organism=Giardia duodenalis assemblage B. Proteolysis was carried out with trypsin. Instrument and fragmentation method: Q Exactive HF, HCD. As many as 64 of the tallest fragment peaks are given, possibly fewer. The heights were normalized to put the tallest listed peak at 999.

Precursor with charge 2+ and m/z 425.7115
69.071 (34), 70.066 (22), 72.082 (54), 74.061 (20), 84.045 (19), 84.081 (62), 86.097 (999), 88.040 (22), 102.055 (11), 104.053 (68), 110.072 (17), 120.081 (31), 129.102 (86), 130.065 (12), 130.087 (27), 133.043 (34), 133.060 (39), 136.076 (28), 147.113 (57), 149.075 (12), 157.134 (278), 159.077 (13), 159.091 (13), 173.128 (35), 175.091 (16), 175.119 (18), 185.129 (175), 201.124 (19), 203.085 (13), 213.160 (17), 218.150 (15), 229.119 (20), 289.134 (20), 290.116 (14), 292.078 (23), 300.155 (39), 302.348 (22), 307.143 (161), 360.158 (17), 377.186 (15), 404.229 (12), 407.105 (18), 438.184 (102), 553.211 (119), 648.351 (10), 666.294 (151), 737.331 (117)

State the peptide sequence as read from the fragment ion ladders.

The neutral mass is 849.408 Da for the 2+ precursor at m/z 425.7115.

y ladder from the C-terminus, baseline water + proton = 19.018:
y1 147.113: +128.095 = K
y2 307.143: +160.030 = C(+57.02)
y3 438.184: +131.041 = M
y4 553.211: +115.027 = D
y5 666.294: +113.083 = L/I
y6 737.331: +71.037 = A
End of the y ladder to MH+: 113.08 = L/I

The match is the peptide IAIDMC[+57.0215]K. Its calculated mass is 849.409 Da. The ladders do not distinguish L from I.

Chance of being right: 99%
Peak assignments: Imm-K-NH3 = 84.081, Imm-L/I = 86.097, Imm-D = 88.040, Imm-M = 104.053, y(1)-H2O = 129.102, y(1)-NH3 = 130.087, Imm-C(cam) = 133.043, y(1) = 147.113, a(2) = 157.134, b(2) = 185.129, internal-ID-CO = 201.124, internal-ID = 229.119, y(2)-H2O = 289.134, y(2)-NH3 = 290.116, internal-MC[+57.0215] = 292.078, internal-AID = 300.155, y(2) = 307.143, internal-IDM = 360.158, internal-DMC[+57.0215] = 407.105, y(3) = 438.184, y(4) = 553.211, y(5) = 666.294, y(6) = 737.331